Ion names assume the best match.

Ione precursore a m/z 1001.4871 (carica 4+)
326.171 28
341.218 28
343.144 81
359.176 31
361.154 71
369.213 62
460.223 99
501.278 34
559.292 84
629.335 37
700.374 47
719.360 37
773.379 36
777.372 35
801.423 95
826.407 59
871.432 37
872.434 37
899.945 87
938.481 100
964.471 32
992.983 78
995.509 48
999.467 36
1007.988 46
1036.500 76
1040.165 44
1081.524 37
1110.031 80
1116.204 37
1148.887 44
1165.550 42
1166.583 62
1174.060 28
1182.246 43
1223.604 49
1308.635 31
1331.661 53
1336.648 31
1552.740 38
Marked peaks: internal PEV (326.171); b3-H2O (343.144); internal C[Carbamidomethyl]VV (359.176); b3 (361.154); b4 (460.223); y4 (501.278); b5 (559.292); y5 (629.335); y6 (700.374); y12++ (719.360); b7 (773.379); y7 (801.423); y14++ (826.407); y15++ (899.945); y8 (938.481); y16++ (992.983); y17++ (1036.500); y18++ (1110.031); y29+++ (1148.887); y19-NH3++ (1165.550); y10 (1166.583); y19++ (1174.060); y20++ (1223.604); b12 (1331.661); y22++ (1336.648); y13 (1552.740)
Ranking:
1. VTC[Carbamidomethyl]VVVDISKDDPEVQFSWFVDD[Carbamidomethyl]VEVHTAQTQPR, 25%
2. VTC[Carbamidomethyl]VVVDISKDDPEVQFSWFVDDVEVH[Carbamidomethyl]TAQTQPR, 25%
3. VTC[Carbamidomethyl]VVVDISKDDPEVQFSWFVDDVE[Carbamidomethyl]VHTAQTQPR, 20%
The doubt is over which residue is modified.
Observed mass: 4001.919 Da

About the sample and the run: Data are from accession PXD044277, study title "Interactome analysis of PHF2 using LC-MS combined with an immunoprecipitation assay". The sample comes from Homo sapiens. Conditions of this sample: strain: HepG2; material: cells; genotype: overexpression of Flag/SBP-tagged PHF2; extract: anti-Flag affinity pull-down; treatment: bait: Flag/SBP-PHF2. Digestion enzyme: trypsin. Acquisition: HCD on Q Exactive.